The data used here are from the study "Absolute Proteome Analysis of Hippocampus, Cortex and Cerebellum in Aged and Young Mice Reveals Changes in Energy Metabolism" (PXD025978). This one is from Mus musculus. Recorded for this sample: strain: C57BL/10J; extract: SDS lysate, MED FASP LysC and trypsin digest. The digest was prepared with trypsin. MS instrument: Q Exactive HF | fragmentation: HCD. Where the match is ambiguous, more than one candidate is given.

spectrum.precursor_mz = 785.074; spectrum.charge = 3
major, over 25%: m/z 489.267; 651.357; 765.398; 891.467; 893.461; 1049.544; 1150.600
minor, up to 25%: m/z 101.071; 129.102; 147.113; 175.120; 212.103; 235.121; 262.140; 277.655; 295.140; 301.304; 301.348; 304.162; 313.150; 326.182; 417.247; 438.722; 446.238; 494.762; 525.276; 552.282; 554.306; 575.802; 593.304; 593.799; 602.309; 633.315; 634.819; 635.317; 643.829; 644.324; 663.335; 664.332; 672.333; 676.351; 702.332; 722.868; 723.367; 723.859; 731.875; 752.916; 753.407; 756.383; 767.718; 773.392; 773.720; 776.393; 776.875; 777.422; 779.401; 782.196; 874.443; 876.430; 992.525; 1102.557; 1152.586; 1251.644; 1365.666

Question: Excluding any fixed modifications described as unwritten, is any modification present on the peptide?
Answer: None to report.

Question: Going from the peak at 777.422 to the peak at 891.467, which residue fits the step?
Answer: Taking the difference yields 114.045, in agreement with asparagine (N), residue mass 114.043.

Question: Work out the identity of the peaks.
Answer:
m/z 101.071: immonium Q
m/z 175.120: y1
m/z 212.103: NP internal
m/z 235.121: PH internal
m/z 277.655: y4++
m/z 295.140: PNT-H2O internal
m/z 304.162: y2
m/z 313.150: PNT internal
m/z 326.182: y5++
m/z 417.247: y3
m/z 438.722: y7-NH3++
m/z 446.238: b8++
m/z 494.762: b9++
m/z 525.276: y9++
m/z 554.306: y4
m/z 575.802: y10++
m/z 593.304: b11-H2O++
m/z 593.799: b11-NH3++
m/z 602.309: b11++
m/z 643.829: b12-H2O++
m/z 644.324: b12-NH3++
m/z 651.357: y5
m/z 664.332: b6
m/z 672.333: b13-H2O++
m/z 722.868: y13-H2O++
m/z 723.367: y13-NH3++
m/z 731.875: y13++
m/z 765.398: y6
m/z 777.422: b7
m/z 779.401: precursor-NH3+++
m/z 874.443: b8-NH3
m/z 876.430: y7-NH3
m/z 891.467: b8
m/z 893.461: y7
m/z 992.525: y8
m/z 1049.544: y9
m/z 1102.557: b10
m/z 1150.600: y10
m/z 1251.644: y11
m/z 1365.666: y12

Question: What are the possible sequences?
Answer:
1. STARFTLNPNTTGVQNPHIER (0.99)

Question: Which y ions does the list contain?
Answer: y1, y2, y3, y4, y5, y6, y7, y8, y9, y10, y11, y12 and y13.

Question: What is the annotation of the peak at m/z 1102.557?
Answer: m/z 1102.557 is assigned as b10, that is, the first 10 residues (STARFTLNPN), charge 1+.

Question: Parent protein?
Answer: Dual specificity mitogen-activated protein kinase kinase 4 (Map2k4, P47809), residues 53 to 73.

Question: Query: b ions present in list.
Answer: b6, b7, b8, b9, b10 and b11.